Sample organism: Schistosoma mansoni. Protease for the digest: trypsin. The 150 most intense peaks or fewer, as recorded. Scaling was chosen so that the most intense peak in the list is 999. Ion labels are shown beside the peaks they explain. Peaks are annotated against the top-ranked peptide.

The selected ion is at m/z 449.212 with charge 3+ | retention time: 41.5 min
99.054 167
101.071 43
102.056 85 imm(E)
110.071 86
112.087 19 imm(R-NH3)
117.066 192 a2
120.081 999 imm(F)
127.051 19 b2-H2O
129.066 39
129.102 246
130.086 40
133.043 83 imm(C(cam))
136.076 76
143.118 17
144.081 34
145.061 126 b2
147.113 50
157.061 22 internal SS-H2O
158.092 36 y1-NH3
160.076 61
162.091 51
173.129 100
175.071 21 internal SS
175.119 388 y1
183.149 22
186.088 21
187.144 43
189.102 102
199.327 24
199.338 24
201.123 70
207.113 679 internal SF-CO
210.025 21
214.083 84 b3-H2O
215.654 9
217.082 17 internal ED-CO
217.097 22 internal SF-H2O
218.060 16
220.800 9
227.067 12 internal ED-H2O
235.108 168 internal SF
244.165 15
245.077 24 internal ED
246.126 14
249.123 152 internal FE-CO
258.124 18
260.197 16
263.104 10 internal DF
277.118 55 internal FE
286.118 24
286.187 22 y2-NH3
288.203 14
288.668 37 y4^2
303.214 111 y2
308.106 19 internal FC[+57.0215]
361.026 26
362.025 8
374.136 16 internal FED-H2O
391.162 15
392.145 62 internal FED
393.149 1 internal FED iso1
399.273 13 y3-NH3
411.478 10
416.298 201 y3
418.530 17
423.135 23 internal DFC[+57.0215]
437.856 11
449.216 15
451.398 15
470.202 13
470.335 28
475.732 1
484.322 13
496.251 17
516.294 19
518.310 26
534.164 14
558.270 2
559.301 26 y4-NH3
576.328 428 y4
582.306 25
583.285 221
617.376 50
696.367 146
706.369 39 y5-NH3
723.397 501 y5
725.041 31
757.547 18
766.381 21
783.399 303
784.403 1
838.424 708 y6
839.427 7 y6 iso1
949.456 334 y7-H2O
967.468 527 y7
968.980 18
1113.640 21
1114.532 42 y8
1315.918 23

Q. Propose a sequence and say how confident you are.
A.
* GSSFEDFC[+57.0215]LKR | 99%
Probably co-isolated: ISISSFSR [z=2] - b2 201.123, y4 496.251, y5 583.285, y6 696.367, y7 783.399